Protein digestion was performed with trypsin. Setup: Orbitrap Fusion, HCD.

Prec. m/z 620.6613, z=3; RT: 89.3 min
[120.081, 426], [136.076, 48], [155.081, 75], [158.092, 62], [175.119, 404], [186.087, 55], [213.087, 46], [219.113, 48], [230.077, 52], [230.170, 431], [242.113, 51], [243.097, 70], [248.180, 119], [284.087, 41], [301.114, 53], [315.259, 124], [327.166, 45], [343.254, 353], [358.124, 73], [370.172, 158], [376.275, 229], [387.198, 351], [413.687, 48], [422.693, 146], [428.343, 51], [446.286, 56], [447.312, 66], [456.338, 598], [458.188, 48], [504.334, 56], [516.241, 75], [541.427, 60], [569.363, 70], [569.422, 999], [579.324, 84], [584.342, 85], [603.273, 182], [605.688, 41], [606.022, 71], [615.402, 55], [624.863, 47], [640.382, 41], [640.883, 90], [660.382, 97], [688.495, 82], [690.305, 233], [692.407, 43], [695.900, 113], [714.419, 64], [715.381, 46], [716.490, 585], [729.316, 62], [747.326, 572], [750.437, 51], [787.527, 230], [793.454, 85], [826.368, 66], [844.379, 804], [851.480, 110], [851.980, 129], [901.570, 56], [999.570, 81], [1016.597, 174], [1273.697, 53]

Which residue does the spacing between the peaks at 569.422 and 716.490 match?
The difference is 147.068, which corresponds to phenylalanine (F), residue mass 147.068.

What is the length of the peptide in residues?
15 residues.

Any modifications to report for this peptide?
Yes, namely a TMT 6/10/11-plex tag on the N-terminus.

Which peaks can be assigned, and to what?
| m/z | ion |
|---|---|
| 175.119 | y1 |
| 387.198 | y3 |
| 516.241 | y4 |
| 603.273 | y5 |
| 690.305 | y6 |
| 747.326 | y7 |
| 844.379 | y8 |
| 422.693 | y8^2 |
| 343.254 | b1 |
| 456.338 | b2 |
| 569.422 | b3 |
| 716.490 | b4 |
| 787.527 | b5 |
| 901.570 | b6 |
| 1016.597 | b7 |
| 158.092 | y1-NH3 |
| 370.172 | y3-NH3 |
| 729.316 | y7-H2O |
| 826.368 | y8-H2O |
| 413.687 | y8-H2O^2 |
| 999.570 | b7-NH3 |
| 315.259 | a1 |
| 428.343 | a2 |
| 541.427 | a3 |
| 688.495 | a4 |
| 155.081 | int(PG) |
| 186.087 | int(AN) |
| 213.087 | int(DP) |
| 219.113 | int(FA) |
| 230.077 | int(ND) |
| 242.113 | int(PGS) |
| 301.114 | int(AND) |
| 458.188 | int(PGSSE) |
| 120.081 | Imm-F |
| 230.170 | cleaved tag |

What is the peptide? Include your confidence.
(+229.16)-IILFANDPGSSEPDR 99%